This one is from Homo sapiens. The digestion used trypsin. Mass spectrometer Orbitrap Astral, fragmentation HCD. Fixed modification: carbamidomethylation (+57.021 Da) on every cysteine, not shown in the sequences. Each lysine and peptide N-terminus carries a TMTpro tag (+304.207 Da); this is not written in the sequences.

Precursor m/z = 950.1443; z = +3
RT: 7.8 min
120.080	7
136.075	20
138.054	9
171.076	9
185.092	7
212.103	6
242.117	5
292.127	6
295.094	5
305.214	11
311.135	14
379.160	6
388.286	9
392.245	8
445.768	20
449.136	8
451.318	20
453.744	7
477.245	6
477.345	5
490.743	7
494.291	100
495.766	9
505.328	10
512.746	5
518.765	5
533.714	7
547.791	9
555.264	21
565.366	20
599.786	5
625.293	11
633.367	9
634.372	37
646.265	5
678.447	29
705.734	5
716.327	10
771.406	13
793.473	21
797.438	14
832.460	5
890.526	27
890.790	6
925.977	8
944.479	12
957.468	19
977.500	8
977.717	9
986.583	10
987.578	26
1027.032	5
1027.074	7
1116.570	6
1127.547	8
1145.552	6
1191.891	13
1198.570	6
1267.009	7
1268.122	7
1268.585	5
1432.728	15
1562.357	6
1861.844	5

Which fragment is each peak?
y1 (451.318) | y2 (565.366) | y3 (678.447) | y4 (793.473) | y5 (890.526) | y5^2 (445.768) | y6 (987.578) | y6^2 (494.291) | y10 (1432.728) | b1 (392.245) | b2 (505.328) | b3 (634.372) | b4 (797.438) | b5 (957.468) | b7 (1145.552) | b14 (1861.844) | b7-18 (1127.547) | b8-18 (1198.570) | precursor-17^3 (944.479) | NP internal (212.103) | imm(Y) (136.075) | tag ion (305.214)

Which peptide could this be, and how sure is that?
SLEYCSTASIDSENPPDLNK (almost certain)

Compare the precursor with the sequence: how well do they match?
Taking 950.1437 as the calculated m/z, the error equals +0.6 ppm.

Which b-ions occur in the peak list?
b1, b2, b3, b4, b5, b7 and b14.